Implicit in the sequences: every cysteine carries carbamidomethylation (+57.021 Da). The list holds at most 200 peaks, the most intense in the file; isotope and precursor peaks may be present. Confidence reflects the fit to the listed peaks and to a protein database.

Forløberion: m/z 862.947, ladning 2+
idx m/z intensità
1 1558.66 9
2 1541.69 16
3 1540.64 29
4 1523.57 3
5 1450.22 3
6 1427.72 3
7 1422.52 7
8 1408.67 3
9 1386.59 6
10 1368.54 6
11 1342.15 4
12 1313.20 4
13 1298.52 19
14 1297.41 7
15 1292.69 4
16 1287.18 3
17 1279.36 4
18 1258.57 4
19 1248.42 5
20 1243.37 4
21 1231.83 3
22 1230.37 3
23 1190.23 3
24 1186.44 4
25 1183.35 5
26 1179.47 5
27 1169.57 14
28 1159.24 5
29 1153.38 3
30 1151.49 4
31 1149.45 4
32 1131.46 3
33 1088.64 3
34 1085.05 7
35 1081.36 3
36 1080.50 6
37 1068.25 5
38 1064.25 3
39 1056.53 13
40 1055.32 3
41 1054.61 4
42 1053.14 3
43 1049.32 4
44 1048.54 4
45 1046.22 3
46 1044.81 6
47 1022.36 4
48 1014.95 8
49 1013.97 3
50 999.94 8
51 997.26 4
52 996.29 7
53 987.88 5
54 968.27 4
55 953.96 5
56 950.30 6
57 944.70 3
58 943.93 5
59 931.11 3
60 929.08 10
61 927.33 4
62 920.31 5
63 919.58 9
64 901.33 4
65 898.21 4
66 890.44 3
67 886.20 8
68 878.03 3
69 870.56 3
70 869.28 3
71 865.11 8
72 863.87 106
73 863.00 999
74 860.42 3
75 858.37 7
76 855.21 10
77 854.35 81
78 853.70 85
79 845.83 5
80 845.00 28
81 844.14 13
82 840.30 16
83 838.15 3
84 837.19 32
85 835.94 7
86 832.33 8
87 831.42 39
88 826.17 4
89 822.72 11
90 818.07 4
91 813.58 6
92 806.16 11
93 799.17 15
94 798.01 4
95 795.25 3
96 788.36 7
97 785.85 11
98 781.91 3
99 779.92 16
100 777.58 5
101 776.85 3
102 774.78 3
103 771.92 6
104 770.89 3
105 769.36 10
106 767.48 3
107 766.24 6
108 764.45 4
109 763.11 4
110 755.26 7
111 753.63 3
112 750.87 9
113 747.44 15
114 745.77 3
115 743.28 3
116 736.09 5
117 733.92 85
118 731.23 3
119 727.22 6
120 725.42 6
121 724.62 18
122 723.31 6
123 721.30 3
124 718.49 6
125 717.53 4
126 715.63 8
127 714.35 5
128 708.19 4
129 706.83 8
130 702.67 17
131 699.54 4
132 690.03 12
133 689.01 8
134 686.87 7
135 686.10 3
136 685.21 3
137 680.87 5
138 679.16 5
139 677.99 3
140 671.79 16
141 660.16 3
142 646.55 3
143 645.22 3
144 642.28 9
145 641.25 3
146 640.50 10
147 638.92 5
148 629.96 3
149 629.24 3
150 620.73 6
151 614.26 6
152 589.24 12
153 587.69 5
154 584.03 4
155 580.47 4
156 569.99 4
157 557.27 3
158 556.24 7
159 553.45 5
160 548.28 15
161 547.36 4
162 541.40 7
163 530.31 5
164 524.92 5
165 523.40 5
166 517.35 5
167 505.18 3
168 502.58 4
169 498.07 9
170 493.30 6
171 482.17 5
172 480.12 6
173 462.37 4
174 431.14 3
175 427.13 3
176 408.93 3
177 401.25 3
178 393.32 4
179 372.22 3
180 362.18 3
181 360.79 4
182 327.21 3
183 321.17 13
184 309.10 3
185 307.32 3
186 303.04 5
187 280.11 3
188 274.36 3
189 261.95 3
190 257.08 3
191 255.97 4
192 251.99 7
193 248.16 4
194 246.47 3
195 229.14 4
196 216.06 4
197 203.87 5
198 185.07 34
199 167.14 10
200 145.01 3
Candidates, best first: {"R[Label:13C(6)15N(4)]MEELHNQEVQK[Label:13C(6)15N(2)]R[Label:13C(6)15N(4)]": "99%"}
Chemical formula: C51[13C]18H117N15[15N]10O23S
Calculated monoisotopic mass: 1723.8782 Da
Intensity explained: 13%
Taxon: Homo sapiens
Order not fixed by the main ion series: Q8-E9, V10-Q11
Fragment ions:
mz,ion
167.14,y1-H2O
185.07,y1
280.11,b2-H2O
321.17,y2
427.13,b3
530.31,y4-H2O
548.28,y4
556.24,b4
557.27,b4 13C
589.24,b9^2
779.92,y12^2
853.70,parent-H2O^2
919.58,y7
920.31,b7
1056.53,y8
1169.57,y9
1258.57,b10-H2O
1298.52,y10
1386.59,b11-H2O
1427.72,y11
1540.64,b12
1541.69,b12 13C
1558.66,y12

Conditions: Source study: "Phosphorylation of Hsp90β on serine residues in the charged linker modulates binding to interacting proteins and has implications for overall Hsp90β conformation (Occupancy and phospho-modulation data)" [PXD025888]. The sample was prepared from Homo sapiens. Measured on Orbitrap Fusion. Low-resolution MS/MS; allow 0.5 m/z on fragment masses.